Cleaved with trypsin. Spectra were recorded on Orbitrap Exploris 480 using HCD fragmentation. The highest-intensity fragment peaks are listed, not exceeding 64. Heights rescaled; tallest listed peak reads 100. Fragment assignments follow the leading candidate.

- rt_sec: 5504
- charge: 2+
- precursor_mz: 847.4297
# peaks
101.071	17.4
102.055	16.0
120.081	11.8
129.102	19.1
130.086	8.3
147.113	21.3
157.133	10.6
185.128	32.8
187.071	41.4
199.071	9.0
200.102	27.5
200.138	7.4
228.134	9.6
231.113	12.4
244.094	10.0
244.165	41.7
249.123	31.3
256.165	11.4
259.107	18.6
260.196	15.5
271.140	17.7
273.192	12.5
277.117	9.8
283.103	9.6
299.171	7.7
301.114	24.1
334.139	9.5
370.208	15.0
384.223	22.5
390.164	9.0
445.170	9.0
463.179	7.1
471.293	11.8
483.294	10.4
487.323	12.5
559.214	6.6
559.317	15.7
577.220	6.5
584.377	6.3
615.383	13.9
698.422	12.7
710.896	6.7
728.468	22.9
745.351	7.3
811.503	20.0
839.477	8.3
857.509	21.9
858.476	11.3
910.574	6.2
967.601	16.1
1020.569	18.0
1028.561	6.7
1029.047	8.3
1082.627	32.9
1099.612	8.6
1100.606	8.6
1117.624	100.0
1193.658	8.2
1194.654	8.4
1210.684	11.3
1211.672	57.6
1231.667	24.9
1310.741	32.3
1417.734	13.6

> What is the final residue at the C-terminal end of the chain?
K (lysine).

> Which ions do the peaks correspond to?
| m/z | ion |
|---|---|
| 147.113 | y1+ |
| 260.196 | y2+ |
| 487.323 | y4+ |
| 615.383 | y5+ |
| 728.468 | y6+ |
| 857.509 | y7+ |
| 1020.569 | y8+ |
| 1117.624 | y9+ |
| 559.317 | y9++ |
| 1231.667 | y10+ |
| 1417.734 | y12+ |
| 277.117 | b2+ |
| 334.139 | b3+ |
| 463.179 | b4+ |
| 577.220 | b5+ |
| 129.102 | y1-H2O+ |
| 130.086 | y1-NH3+ |
| 1099.612 | y9-H2O+ |
| 1100.606 | y9-NH3+ |
| 259.107 | b2-H2O+ |
| 445.170 | b4-H2O+ |
| 559.214 | b5-H2O+ |
| 102.055 | a1+ |
| 249.123 | a2+ |
| 283.103 | internal GEN-H2O |
| 301.114 | internal GEN |
| 390.164 | internal PYE |
| 745.351 | internal PYELQN |
| 101.071 | imm(Q) |
| 120.081 | imm(F) |

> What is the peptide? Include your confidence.
EFGENPYELQNILK (confidence 0.90)
Apparently also in the isolation window: IAAQVENGVLNINLPK [z=2] - b2+ 185.128, y2+ 244.165, b3+ 256.165, b4+ 384.223, y4+ 471.293, b5+ 483.294, y5+ 584.377, y6+ 698.422, y7+ 811.503, y8+ 910.574, y11+ 1210.684